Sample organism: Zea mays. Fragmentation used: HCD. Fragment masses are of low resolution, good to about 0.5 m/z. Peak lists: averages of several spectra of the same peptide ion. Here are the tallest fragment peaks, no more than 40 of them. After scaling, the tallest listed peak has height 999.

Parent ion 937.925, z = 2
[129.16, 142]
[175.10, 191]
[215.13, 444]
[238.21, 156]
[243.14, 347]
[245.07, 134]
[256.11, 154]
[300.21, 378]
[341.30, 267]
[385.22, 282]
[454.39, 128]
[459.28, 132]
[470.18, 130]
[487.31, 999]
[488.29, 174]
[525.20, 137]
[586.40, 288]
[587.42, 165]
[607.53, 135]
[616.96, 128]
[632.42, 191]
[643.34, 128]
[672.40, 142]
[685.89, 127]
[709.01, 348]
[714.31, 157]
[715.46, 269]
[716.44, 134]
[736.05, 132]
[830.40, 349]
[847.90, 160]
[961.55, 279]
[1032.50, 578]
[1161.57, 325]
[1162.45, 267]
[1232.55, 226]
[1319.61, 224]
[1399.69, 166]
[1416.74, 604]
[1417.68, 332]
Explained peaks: 175.10 = y1, 487.31 = y4, 586.40 = y5, 715.46 = y6, 830.40 = y7, 961.55 = y8, 1032.50 = y9, 1161.57 = y10, 1232.55 = y11, 616.96 = y11++, 1319.61 = y12, 1416.74 = y13, 709.01 = y13++, 243.14 = b2, 459.28 = b4, 643.34 = b6, 714.31 = b7, 470.18 = y4-NH3, 1399.69 = y13-NH3, 215.13 = a2, 488.29 = y4 isotope, 716.44 = y6 isotope, 1162.45 = y10 isotope, 1417.68 = y13 isotope
Call: LETDPSAEAMDEVPTNR, confident, 99%
Chemical formula: C76H123N21O32S
Theoretical neutral mass: 1873.8364 Da
Matched intensity: 72%
Cleavages seen: 12 of 16
Order not fixed by the main ion series: L1-E2, T3-D4, P14-N16